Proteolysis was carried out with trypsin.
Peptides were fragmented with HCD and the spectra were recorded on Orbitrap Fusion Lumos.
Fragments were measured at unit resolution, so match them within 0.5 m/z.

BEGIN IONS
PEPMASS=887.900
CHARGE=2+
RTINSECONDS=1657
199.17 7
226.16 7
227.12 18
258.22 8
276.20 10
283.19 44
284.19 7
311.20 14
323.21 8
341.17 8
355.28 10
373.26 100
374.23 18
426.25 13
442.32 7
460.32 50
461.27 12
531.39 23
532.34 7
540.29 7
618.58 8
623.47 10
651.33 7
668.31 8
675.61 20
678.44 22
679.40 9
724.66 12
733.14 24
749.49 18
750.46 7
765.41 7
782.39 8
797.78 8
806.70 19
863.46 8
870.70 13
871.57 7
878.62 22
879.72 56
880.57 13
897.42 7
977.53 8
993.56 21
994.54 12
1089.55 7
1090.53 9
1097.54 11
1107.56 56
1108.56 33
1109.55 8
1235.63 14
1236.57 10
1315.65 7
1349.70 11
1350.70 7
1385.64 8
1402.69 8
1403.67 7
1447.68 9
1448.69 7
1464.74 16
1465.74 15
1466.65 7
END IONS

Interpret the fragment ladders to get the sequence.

From precursor m/z 887.900 and charge 2+, the neutral mass comes to 1773.785 Da.

The y series is read from the C-terminus and starts from water plus a proton (19.018):
y2 276.20: +257.18 = maybe A + W, or E + K/Q, or R + T; order not shown
y3 373.26: +97.06 = P
y4 460.32: +87.06 = S
y5 531.39: +71.07 = A
y6 678.44: +147.05 = F
y7 749.49: +71.05 = A
y8 878.62: +129.13 = E
y9 993.56: +114.94 = D
y10 1107.56: +114.00 = N
y11 1235.63: +128.07 = K/Q
y12 1349.70: +114.07 = N
y13 1464.74: +115.04 = D
The last y ion falls 310.05 short of MH+, which corresponds to maybe F + Y, or M(+15.99) + Y; order not shown

b ladder (N-terminus first), start = proton (1.007):
b2 311.20: +310.19 = maybe F + Y, or M(+15.99) + Y; order not shown
b3 426.25: +115.05 = D
b4 540.29: +114.04 = N
b5 668.31: +128.02 = K/Q
b6 782.39: +114.08 = N
b7 897.42: +115.03 = D
b9 1097.54: +200.12 = maybe A + E, or C + P, or L/I + S, or T + V; order not shown
b11 1315.65: +218.11 = maybe A + F, or A + M(+15.99), or C + D, or M + S; order not shown
b12 1402.69: +87.04 = S
Subtracting water and the last b ion from MH+: 354.09 = an unassigned stretch

These steps get as far as [gap 310.19]DN(K/Q)NDEAFASP[gap 257.18], leaving the gaps open.

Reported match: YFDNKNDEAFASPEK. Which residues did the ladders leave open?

310.19 = YF (calculated 310.132)
257.18 = EK (calculated 257.138)
Whole peptide: calculated 1773.785 Da, measured 1773.785.

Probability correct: 99%
Ions assigned: 258.22 y2-H2O | 276.20 y2 | 283.19 a2 | 311.20 b2 | 355.28 y3-H2O | 373.26 y3 | 374.23 y3 isotope | 426.25 b3 | 442.32 y4-H2O | 460.32 y4 | 461.27 y4 isotope | 531.39 y5 | 532.34 y5 isotope | 540.29 b4 | 618.58 y11^2+ | 651.33 b5-NH3 | 668.31 b5 | 675.61 y12^2+ | 678.44 y6 | 679.40 y6 isotope | 733.14 y13^2+ | 749.49 y7 | 750.46 y7 isotope | 765.41 b6-NH3 | 782.39 b6 | 806.70 y14^2+ | 878.62 y8 | 897.42 b7 | 993.56 y9 | 994.54 y9 isotope | 1089.55 y10-H2O | 1090.53 y10-NH3 | 1097.54 b9 | 1107.56 y10 | 1108.56 y10 isotope | 1235.63 y11 | 1236.57 y11 isotope | 1315.65 b11 | 1349.70 y12 | 1350.70 y12 isotope | 1385.64 b12-NH3 | 1402.69 b12 | 1403.67 b12 isotope | 1447.68 y13-NH3 | 1448.69 y13-NH3 isotope | 1464.74 y13 | 1465.74 y13 isotope